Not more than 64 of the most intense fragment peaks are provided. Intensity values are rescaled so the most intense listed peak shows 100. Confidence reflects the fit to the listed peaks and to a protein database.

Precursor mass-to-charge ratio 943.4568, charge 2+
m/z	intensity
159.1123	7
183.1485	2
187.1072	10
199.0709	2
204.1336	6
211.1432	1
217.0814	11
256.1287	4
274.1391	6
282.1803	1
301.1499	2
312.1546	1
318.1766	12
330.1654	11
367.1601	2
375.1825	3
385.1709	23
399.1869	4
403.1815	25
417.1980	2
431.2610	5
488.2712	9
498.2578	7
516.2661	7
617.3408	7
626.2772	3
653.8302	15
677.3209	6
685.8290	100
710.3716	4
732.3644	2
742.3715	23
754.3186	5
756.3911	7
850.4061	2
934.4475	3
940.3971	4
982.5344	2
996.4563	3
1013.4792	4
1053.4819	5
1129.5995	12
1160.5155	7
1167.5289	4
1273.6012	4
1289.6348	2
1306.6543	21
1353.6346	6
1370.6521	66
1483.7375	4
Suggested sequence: SVSELPIM(+15.99)H(+15.99)QDWLNGK (0.75)
Measured neutral mass: 1884.899 Da
Ion assignments: 685.8290 = y11 2+ | 1370.6521 = y11 | 403.1815 = b4 | 385.1709 = b4-H2O | 742.3715 = y12 2+ | 1306.6543 = y11-CH4SO | 653.8302 = y11-CH4SO 2+ | 318.1766 = y3 | 330.1654 = internal SEL | 217.0814 = internal SE | 187.1072 = b2 | 488.2712 = a5 | 498.2578 = b5-H2O | 1160.5155 = y9 | 159.1123 = a2 | 516.2661 = b5 | 617.3408 = y5 | 1353.6346 = y11-NH3 | 677.3209 = y11-NH3 2+ | 204.1336 = y2 | 274.1391 = b3 | 431.2610 = y4 | 754.3186 = internal PIM(+15.99)H(+15.99)QD | 1483.7375 = y12 | 1273.6012 = y10 | 1013.4792 = y8 | 256.1287 = b3-H2O | 710.3716 = y12-CH4SO 2+ | 996.4563 = y8-NH3 | 934.4475 = precursor-H2O 2+ | 732.3644 = y6 | 850.4061 = y14 2+ | 301.1499 = y3-NH3 | 199.0709 = internal SE-H2O | 183.1485 = internal LP-CO | 211.1432 = internal LP | 312.1546 = internal SEL-H2O

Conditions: Protease: trypsin. Run on LTQ Orbitrap Elite.